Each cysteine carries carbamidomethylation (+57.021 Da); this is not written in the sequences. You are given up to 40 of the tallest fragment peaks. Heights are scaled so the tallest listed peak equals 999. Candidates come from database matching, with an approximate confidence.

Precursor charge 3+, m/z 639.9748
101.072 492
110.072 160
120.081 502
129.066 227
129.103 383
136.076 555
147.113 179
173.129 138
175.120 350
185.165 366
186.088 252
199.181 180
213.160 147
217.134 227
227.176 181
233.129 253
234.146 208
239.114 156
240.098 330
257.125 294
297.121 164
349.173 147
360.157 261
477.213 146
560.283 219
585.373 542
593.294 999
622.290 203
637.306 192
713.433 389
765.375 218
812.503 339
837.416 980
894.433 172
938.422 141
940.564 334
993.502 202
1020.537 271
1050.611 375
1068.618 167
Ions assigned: 147.113 y1 +K, 234.146 y2 +S, 349.173 y3 +D, 593.294 y5 +PF, 837.416 y7 +PF, 257.125 b2 +QQ, 129.103 y1-18, 239.114 b2-18, 240.098 b2-17, 297.121 b3-17, 622.290 b6-18, 101.072 a1, 360.157 int. PFD, 120.081 F immonium
Proposed sequence: QQGPTQGQQQPFPFDSK (prob. 90%)
Mods: none
Formula: C84H124N24O28
Mass error: +0.5 ppm
Matched intensity: 44%
Backbone bonds with an ion: 6 of 16
Protein: C2 NT-type domain-containing protein (Tb08.28F14.160, Q57W90)
Order taken from the database: G3-Q10, P11-F12, P13-F14

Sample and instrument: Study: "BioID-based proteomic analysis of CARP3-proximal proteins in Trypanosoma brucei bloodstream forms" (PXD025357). Source species: Trypanosoma brucei. Conditions of this sample: material: cells; time: bloodstream form. Protein cleavage by trypsin. Acquisition instrument: Q Exactive. Where isotope peaks gave a fragment's charge, it was converted to its singly charged m/z.